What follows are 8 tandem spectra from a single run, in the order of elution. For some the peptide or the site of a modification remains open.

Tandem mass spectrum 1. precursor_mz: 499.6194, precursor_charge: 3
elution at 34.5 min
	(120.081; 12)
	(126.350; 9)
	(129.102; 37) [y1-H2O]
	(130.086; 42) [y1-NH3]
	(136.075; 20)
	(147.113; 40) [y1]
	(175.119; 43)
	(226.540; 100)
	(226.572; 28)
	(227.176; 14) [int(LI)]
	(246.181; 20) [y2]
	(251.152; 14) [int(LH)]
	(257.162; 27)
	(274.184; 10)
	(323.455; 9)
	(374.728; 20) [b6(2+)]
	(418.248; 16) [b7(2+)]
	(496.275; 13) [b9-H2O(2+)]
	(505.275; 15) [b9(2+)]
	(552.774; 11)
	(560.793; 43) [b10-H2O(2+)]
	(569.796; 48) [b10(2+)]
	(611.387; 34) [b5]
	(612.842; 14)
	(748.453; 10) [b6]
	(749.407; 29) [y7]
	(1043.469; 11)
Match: RLIDLHSSSEIVK [99%]

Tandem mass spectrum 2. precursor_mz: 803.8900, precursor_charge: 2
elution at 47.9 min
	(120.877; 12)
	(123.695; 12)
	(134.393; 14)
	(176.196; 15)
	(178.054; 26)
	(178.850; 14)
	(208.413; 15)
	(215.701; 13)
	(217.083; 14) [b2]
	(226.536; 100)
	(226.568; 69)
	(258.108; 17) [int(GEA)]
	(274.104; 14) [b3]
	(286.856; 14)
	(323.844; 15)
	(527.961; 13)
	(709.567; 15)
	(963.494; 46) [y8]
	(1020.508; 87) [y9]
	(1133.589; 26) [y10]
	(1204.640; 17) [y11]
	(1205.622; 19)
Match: SEGEALGPQEYTGIR [90%]

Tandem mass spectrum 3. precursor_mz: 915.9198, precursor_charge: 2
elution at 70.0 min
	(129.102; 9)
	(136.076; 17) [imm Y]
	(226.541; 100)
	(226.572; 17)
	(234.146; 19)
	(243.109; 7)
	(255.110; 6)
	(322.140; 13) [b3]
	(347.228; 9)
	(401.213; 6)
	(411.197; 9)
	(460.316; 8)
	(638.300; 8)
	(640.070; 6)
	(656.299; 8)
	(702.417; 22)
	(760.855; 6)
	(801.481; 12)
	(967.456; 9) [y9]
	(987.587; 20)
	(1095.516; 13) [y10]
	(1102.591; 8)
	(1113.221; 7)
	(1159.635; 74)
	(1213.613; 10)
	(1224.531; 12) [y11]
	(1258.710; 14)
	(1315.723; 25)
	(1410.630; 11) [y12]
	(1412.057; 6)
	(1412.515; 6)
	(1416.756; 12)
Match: TGYVWEQYDAVTGEGR [90%]

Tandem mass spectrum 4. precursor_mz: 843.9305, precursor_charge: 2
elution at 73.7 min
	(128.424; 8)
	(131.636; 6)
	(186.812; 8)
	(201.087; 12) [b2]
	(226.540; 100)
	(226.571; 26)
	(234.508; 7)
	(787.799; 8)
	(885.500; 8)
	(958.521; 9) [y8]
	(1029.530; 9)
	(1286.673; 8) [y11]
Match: AESIQEAIEIVNENK [60%] / anything else [40%]

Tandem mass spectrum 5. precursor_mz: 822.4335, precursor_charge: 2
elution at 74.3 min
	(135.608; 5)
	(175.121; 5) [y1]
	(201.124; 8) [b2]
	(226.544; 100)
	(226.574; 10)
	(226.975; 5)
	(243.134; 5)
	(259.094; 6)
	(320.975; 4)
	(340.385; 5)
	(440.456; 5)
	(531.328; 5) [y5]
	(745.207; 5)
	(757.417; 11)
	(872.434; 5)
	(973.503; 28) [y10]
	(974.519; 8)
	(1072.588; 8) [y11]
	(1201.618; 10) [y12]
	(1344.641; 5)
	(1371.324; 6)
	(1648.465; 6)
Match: SLLEEVGGNVDLAATR [90%]

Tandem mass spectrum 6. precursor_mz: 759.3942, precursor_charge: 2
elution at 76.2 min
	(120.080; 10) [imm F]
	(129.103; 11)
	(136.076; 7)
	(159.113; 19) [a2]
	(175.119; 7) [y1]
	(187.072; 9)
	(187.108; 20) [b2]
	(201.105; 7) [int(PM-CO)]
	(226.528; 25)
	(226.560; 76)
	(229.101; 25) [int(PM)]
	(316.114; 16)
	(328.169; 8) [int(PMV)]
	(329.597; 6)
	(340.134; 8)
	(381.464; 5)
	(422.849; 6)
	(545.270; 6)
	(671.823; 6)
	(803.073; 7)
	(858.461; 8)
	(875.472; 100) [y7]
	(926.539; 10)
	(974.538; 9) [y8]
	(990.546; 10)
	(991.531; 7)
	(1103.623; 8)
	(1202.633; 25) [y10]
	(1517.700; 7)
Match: SVEPMVPFLTQNR [90%]

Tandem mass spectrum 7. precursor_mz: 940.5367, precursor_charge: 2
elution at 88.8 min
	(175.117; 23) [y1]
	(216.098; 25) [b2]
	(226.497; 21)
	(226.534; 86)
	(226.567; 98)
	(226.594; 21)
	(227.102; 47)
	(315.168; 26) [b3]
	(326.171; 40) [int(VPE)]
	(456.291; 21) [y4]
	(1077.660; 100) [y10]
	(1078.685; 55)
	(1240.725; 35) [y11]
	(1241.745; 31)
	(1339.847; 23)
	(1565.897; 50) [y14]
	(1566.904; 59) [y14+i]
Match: QSVPEVYPQVLALPIAR [90%]

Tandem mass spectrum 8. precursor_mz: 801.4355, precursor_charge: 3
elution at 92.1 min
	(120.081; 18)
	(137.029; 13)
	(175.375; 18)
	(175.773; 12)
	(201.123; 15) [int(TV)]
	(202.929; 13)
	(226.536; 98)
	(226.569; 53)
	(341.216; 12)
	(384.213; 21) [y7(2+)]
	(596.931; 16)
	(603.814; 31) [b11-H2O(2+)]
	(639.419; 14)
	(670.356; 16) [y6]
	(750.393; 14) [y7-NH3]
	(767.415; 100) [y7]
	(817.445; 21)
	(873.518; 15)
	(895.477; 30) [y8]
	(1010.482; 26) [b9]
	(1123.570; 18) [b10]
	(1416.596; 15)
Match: LLDEHIASMITVALQPPNVNAR [60%] / anything else [40%]

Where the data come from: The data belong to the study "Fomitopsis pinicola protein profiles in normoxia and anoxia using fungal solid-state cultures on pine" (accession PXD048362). Origin (species): Fomitopsis pinicola. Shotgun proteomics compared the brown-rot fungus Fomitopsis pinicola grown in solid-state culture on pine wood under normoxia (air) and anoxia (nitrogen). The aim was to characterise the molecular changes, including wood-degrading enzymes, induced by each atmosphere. Digested with trypsin. Tandem mass spectra were obtained on Orbitrap Exploris 480.